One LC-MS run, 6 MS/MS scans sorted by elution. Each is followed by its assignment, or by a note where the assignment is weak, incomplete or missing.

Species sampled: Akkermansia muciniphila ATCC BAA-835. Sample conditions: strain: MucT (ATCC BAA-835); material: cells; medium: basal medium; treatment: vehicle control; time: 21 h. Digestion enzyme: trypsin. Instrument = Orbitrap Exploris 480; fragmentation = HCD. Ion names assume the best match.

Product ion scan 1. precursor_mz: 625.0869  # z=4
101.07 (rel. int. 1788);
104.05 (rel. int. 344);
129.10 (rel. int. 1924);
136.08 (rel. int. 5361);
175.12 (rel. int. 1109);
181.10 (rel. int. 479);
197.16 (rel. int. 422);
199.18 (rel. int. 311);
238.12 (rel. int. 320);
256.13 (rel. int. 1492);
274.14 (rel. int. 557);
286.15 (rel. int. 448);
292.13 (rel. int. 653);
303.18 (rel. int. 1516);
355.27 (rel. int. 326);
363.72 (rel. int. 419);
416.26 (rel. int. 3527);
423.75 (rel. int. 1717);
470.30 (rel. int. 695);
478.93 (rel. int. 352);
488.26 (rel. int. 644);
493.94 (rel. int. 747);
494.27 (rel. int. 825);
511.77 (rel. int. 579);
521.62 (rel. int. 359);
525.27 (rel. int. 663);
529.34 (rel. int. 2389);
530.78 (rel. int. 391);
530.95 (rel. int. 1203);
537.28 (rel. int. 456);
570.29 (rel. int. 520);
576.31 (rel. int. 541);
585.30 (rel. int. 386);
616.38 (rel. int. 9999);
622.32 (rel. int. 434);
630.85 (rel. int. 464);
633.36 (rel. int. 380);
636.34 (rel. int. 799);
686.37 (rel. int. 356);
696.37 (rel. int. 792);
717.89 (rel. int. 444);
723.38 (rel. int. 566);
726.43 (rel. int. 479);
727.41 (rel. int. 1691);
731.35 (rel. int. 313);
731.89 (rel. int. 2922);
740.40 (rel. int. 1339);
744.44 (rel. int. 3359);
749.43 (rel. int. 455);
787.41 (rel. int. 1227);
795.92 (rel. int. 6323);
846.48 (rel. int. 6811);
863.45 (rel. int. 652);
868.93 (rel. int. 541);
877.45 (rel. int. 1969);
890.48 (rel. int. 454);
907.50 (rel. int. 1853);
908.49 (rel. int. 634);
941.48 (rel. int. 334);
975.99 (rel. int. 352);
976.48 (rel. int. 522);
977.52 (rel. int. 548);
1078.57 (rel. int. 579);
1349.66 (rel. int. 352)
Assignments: 101.07 [imm Q]; 104.05 [imm M]; 136.08 [imm Y]; 175.12 [y1]; 286.15 [y2-NH3]; 292.13 [QY internal]; 303.18 [y2]; 355.27 [b3]; 363.72 [y6-H2O++]; 416.26 [y3]; 470.30 [b4]; 488.26 [b12+++]; 529.34 [y4]; 530.95 [b13+++]; 585.30 [b14+++]; 616.38 [y5]; 622.32 [y15+++]; 630.85 [b10++]; 633.36 [b5]; 696.37 [b11++]; 723.38 [b12-NH3++]; 726.43 [y6-H2O]; 727.41 [y6-NH3]; 731.89 [b12++]; 744.44 [y6]; 787.41 [b13-NH3++]; 795.92 [b13++]; 868.93 [b14-NH3++]; 877.45 [b14++]; 890.48 [y7-NH3]; 907.50 [y7]; 941.48 [b15++]; 975.99 [b16-H2O++]; 976.48 [b16-NH3++]
Leading candidate: KLLDYVKREDMAQYQSLIQR
How sure: 99%
PTMs: none
Calculated mass: 2496.3159 Da
Explained intensity: 68%
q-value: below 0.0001
Measured neutral mass: 2496.318 Da
Likely also present: ATTMPLVFQSR, charge 2, m/z 625.83; its peaks: 274.14 [b3]; 537.28 [y4]; 749.43 [y6]; 846.48 [y7]; 977.52 [y8]; 1078.57 [y9]

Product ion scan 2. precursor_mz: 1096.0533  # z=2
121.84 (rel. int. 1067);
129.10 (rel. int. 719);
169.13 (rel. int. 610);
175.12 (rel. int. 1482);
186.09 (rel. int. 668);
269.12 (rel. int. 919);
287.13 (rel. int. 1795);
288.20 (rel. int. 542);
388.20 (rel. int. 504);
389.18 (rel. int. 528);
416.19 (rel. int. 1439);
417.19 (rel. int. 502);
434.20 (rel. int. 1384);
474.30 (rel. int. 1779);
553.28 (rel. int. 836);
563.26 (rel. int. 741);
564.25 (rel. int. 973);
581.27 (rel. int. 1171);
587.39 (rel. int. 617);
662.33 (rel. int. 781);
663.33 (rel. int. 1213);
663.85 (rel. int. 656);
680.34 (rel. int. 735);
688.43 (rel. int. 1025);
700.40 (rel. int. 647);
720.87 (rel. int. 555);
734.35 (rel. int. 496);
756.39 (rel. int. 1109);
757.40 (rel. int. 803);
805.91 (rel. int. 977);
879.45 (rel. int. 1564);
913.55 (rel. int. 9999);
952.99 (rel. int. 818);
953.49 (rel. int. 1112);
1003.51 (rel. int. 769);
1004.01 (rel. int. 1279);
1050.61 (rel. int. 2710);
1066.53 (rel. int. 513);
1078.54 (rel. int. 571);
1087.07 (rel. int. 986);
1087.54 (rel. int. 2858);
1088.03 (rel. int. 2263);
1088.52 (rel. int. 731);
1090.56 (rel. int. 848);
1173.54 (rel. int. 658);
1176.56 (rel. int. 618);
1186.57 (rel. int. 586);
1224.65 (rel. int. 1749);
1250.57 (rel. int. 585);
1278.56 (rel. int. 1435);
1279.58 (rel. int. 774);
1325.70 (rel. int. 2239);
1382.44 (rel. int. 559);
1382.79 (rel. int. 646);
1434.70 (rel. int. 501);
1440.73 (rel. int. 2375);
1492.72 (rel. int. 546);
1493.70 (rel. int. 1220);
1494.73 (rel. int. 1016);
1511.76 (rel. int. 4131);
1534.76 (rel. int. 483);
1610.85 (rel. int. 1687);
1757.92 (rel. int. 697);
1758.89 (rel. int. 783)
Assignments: 129.10 [y1-H2O]; 757.40 [y7]; 1087.54 [precursor-NH3++]; 1186.57 [y11]; 1434.70 [b13]
Leading candidate: KMGIEVTFVDQDAPAEEIAK
How sure: 60%
Measured neutral mass: 2190.092 Da

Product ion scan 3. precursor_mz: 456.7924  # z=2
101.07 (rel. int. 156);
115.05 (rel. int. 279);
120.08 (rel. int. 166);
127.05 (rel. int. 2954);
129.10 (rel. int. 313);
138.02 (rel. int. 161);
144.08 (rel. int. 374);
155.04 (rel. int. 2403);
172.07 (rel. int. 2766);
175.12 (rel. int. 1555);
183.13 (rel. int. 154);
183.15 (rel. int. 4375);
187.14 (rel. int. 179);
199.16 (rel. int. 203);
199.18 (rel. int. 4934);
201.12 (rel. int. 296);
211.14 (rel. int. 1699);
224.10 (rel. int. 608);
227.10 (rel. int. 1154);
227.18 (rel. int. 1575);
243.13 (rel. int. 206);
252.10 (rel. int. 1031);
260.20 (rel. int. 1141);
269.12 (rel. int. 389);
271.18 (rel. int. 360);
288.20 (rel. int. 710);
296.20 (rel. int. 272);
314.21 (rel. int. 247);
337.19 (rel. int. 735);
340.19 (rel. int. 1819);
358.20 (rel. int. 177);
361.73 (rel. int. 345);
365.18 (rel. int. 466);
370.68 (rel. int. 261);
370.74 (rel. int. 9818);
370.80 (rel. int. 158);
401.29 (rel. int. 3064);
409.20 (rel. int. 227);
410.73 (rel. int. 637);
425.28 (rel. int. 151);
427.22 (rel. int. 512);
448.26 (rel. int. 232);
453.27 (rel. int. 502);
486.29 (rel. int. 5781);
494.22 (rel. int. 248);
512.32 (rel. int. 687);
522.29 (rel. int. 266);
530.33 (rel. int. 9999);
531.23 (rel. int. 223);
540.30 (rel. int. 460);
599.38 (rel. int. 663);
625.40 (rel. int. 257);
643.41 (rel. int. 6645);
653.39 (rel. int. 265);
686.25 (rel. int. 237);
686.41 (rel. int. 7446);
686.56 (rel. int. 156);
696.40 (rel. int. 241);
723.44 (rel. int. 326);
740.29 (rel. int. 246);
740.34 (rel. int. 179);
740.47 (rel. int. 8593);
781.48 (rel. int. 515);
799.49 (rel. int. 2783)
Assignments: 129.10 [y1-H2O]; 199.18 [a2]; 227.18 [b2]; 260.20 [y2]; 296.20 [b3-H2O]; 314.21 [b3]; 340.19 [LPE internal]; 427.22 [SLPE internal]; 453.27 [LPEL internal]; 486.29 [y4]; 599.38 [y5]; 653.39 [b6]; 686.41 [y6]; 781.48 [y7-H2O]; 799.49 [y7]
Leading candidate: ILSLPELK
How sure: 99%
PTMs: none
Calculated mass: 911.5692 Da
Explained intensity: 30%
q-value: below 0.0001
Measured neutral mass: 911.570 Da
Likely also present: GNPLELLR, charge 2, m/z 456.27; its peaks: 172.07 [b2]; 175.12 [y1]; 269.12 [b3]; 288.20 [y2]; 401.29 [y3]; 530.33 [y4]; 643.41 [y5]; 740.47 [y6]

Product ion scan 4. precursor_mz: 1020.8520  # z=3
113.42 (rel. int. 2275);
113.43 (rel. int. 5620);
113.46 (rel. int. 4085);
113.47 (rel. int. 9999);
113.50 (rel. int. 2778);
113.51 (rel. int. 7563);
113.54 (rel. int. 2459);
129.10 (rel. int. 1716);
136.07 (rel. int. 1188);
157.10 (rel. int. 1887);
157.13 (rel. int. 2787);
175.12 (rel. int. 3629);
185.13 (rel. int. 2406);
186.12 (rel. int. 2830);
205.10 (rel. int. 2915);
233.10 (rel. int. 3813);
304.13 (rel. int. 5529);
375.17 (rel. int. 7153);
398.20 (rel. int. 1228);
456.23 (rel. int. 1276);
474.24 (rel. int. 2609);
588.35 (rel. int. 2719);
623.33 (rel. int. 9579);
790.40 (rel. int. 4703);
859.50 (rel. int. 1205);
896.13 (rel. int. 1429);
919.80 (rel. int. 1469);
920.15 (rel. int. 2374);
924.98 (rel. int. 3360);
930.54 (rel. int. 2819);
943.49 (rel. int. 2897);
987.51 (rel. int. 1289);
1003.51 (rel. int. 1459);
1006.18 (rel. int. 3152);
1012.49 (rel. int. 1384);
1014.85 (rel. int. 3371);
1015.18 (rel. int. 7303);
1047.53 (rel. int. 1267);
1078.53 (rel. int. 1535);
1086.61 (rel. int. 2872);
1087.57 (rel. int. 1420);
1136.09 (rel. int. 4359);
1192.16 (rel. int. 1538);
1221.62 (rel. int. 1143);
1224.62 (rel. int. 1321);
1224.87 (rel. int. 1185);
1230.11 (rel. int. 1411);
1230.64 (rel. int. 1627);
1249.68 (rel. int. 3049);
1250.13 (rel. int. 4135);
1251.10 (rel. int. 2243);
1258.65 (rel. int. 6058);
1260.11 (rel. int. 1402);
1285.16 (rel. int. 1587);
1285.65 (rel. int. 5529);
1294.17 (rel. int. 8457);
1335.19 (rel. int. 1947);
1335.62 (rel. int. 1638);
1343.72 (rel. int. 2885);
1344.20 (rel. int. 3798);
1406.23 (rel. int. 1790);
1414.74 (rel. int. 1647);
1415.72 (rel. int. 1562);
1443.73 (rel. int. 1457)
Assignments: 157.13 [AL-CO internal]; 175.12 [y1]; 185.13 [AL internal]; 205.10 [a2]; 233.10 [b2]; 304.13 [b3]; 375.17 [b4]; 456.23 [b5-H2O]; 474.24 [b5]; 623.33 [y10++]; 790.40 [y6]; 943.49 [y27+++]; 1014.85 [precursor-H2O+++]; 1015.18 [precursor-NH3+++]; 1136.09 [b23++]; 1221.62 [y22-NH3++]; 1250.13 [y23-NH3++]; 1258.65 [y23++]; 1285.65 [y24-NH3++]; 1294.17 [y24++]; 1335.19 [y25-NH3++]; 1406.23 [y27-NH3++]; 1414.74 [y27++]; 1443.73 [b28++]
Leading candidate: TMAAVAGSTVNALGTAQRDALRDQMGWIR
How sure: 90%
PTMs: none
Calculated mass: 3059.5393 Da
Explained intensity: 49%
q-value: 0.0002
Measured neutral mass: 3059.534 Da

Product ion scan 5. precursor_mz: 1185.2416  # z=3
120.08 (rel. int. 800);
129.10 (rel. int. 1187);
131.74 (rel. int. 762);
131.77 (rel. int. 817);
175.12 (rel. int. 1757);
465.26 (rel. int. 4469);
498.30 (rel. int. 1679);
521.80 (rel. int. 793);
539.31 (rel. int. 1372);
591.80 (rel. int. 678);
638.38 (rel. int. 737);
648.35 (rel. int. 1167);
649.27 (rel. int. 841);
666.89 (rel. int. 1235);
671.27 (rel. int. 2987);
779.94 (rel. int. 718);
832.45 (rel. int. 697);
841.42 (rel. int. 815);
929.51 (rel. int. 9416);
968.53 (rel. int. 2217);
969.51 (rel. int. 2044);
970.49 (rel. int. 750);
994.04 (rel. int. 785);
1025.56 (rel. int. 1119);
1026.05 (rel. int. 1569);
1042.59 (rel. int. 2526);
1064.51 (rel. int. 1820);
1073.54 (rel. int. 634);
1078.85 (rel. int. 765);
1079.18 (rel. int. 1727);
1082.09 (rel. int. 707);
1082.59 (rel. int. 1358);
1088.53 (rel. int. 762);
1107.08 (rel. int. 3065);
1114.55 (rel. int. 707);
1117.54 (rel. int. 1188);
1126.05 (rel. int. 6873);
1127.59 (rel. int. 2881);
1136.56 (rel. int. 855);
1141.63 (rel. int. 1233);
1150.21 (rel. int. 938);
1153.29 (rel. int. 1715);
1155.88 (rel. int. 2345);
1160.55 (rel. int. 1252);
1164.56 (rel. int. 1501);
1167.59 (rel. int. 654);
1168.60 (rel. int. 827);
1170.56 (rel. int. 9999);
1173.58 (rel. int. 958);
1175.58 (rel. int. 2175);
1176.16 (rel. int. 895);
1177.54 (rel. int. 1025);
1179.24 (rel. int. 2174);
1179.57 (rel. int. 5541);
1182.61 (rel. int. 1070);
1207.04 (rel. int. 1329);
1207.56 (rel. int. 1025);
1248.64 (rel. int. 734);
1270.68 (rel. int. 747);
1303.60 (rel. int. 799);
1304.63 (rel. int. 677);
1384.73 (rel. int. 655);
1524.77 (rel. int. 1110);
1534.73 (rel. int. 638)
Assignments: 120.08 [imm F]; 175.12 [y1]; 465.26 [y8++]; 521.80 [y9++]; 539.31 [y4]; 638.38 [y5]; 832.45 [y7]; 929.51 [y8]; 1025.56 [y9-NH3]; 1042.59 [y9]; 1177.54 [b11]; 1179.24 [precursor-H2O+++]; 1179.57 [precursor-NH3+++]; 1207.04 [b22++]; 1270.68 [y11]; 1304.63 [b24-NH3++]; 1384.73 [y12]; 1534.73 [b14]
Leading candidate: ATGMTDEDLSRPFIAICNSFNEVIPGHVHLNR
How sure: 90%
PTMs: none
Calculated mass: 3552.7242 Da
Explained intensity: 33%
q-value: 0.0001
Measured neutral mass: 3552.703 Da

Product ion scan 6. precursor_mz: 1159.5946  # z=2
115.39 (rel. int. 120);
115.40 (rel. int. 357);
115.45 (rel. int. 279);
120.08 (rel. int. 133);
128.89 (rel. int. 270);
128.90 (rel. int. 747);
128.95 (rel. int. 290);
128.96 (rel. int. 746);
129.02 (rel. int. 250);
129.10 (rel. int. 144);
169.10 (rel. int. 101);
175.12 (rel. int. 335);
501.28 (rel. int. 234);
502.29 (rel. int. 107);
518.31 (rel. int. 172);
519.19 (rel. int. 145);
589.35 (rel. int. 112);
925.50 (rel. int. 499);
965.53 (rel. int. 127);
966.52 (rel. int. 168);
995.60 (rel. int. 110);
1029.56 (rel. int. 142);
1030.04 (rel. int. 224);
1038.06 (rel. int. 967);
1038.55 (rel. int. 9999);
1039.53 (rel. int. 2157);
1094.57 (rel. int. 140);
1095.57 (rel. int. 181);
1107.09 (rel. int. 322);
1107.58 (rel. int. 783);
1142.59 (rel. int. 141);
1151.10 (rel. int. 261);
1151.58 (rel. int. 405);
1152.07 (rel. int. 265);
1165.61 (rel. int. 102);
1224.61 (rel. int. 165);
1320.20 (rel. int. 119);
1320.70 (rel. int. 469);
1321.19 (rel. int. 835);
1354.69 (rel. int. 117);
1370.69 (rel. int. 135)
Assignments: 120.08 [imm F]; 175.12 [y1]; 501.28 [y4-NH3]; 518.31 [y4]; 589.35 [y5]; 965.53 [y9]; 1038.06 [y19++]; 1094.57 [y10]; 1095.57 [b11]; 1151.10 [precursor-NH3++]; 1224.61 [b12]
Leading candidate: GADPESVGRLLEEAYAAAPFVR
How sure: 90%
PTMs: none
Calculated mass: 2317.1703 Da
Explained intensity: 12%
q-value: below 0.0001
Measured neutral mass: 2317.175 Da